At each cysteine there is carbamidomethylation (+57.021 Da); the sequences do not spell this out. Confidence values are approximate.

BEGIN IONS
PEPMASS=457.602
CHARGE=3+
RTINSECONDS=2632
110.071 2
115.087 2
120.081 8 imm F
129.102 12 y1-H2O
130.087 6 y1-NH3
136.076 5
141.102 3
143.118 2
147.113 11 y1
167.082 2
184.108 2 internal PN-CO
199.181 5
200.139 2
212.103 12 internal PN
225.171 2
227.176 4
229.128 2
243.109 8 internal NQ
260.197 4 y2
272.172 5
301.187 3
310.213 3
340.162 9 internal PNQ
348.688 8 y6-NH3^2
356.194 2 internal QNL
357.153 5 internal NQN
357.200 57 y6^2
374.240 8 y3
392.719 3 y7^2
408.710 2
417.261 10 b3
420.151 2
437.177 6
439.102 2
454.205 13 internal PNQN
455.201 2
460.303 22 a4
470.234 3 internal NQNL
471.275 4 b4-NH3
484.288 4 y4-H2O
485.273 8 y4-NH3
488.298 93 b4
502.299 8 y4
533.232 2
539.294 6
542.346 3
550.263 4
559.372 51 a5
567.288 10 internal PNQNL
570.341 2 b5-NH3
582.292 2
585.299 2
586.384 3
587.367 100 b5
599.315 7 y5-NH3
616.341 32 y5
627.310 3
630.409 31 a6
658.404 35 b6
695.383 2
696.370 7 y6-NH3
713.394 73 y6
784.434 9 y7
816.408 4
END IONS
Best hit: RLFAVAPNQNLK
Estimated probability: 0.99
Could also be: none close
Chemical formula: C62H103N19O16 | Calculated monoisotopic mass: 1369.7830 Da | Cleavages seen: 9 of 11 | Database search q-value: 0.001 | Taxon: Homo sapiens | Neutral mass: 1369.784 Da | Termini: one end was not made by the enzyme | Residues whose order the peaks leave open: R1-F3

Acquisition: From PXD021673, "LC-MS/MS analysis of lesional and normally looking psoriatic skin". In terms of species, the sample is from Homo sapiens. Label-free proteomics of skin biopsies comparing lesional and normally looking (uninvolved) skin of plaque psoriasis patients with skin of healthy volunteers. Each patient gave a paired lesional and uninvolved biopsy; volunteers gave one biopsy each (5 per group). Differentially expressed proteins were examined for metabolic changes and estrogen-responsive proteins. The sample: material: healthy skin; clinical group: healthy volunteer. Digestion enzyme: trypsin. Measured on Q Exactive (HCD).